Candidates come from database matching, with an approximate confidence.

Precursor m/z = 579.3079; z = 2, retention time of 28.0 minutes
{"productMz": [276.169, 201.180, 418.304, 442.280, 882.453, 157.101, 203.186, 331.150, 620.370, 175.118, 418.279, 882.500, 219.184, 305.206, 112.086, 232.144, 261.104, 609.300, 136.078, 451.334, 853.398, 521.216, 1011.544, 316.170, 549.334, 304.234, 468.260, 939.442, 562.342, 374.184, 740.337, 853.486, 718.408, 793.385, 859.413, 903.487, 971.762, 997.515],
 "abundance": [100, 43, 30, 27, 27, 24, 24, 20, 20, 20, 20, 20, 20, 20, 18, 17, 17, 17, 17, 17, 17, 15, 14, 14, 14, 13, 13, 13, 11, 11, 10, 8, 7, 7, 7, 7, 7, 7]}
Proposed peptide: [iTRAQ8plex]-LMAFDTR
Match confidence: 98%
Theoretical neutral mass: 1156.6217 Da; Explained intensity: 36%; Bonds covered: 5 of 6; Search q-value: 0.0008; Protein match: Guanine nucleotide-binding protein subunit alpha-13 (Gna13, Q6Q7Y5); Protein positions: 122-128; Species: Rattus norvegicus; Order taken from the database: F4-D5
Fragment assignments: 175.12 [y(1)], 276.17 [y(2)], 609.30 [y(5)], 740.34 [y(6)], 418.30 [b(1)], 549.33 [b(2)], 620.37 [b(3)], 882.45 [b(5)], 112.09 [immonium R-NH3]

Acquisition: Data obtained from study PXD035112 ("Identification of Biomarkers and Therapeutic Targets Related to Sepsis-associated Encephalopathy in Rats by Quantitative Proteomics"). The sample was prepared from Rattus norvegicus. Experimental condition: strain: Sprague-Dawley; material: whole brain tissue; time: 24 h after surgery; mixed groups: cecal ligation and puncture sepsis and sham surgery. Proteins were subjected to digestion with trypsin. Instrument used: TripleTOF 5600.